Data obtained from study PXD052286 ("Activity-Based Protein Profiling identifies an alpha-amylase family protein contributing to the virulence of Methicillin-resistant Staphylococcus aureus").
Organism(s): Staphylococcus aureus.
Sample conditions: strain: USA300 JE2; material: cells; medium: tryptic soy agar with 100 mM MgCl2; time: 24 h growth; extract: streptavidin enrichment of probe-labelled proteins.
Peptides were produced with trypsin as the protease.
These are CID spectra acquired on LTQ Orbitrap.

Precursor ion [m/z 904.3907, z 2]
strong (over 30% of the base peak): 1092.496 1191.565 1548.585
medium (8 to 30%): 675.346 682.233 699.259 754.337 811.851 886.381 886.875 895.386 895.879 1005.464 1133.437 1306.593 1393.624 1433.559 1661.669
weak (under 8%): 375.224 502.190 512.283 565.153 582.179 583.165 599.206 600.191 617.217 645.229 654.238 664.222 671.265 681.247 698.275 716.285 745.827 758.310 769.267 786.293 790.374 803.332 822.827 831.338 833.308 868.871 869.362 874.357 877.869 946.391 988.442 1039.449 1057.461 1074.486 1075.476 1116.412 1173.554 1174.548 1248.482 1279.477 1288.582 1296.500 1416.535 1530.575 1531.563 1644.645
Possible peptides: {"ANDNSDVSTNDYHDIK": "almost certain, 99%"}
Formula: C73H110N22O32
Calculated monoisotopic mass: 1806.7656 Da
Precursor mass error: +0.7 ppm
Intensity explained: 82%
Assignments:
- 1092.496: y9
- 1548.585: b14
- 1191.565: y10
- 1005.464: y8
- 675.346: y5
- 895.879: precursor-NH3^2+
- 1306.593: y11
- 754.337: y13^2+
- 811.851: y14^2+
- 699.259: b7-NH3
- 1661.669: b15
- 1433.559: b13
- 895.386: precursor-H2O^2+
- 1393.624: y12
- 1133.437: b11
- 790.374: y6
- 1531.563: b14-NH3
- 716.285: b7
- 617.217: b6
- 512.283: y4
- 1074.486: y9-H2O
- 1075.476: y9-NH3
- 600.191: b6-NH3
- 375.224: y3
- 698.275: b7-H2O
- 1530.575: b14-H2O
- 599.206: b6-H2O
- 745.827: y13-NH3^2+
- 868.871: y15^2+
- 1644.645: b15-NH3
- 502.190: b5
- 1116.412: b11-NH3
- 1174.548: y10-NH3
- 822.827: b15-NH3^2+
- 1279.477: b12-NH3
- 1296.500: b12
- 1173.554: y10-H2O
- 1416.535: b13-NH3
- 988.442: y8-NH3
- 831.338: b15^2+
- 1288.582: y11-H2O
- 786.293: b8-NH3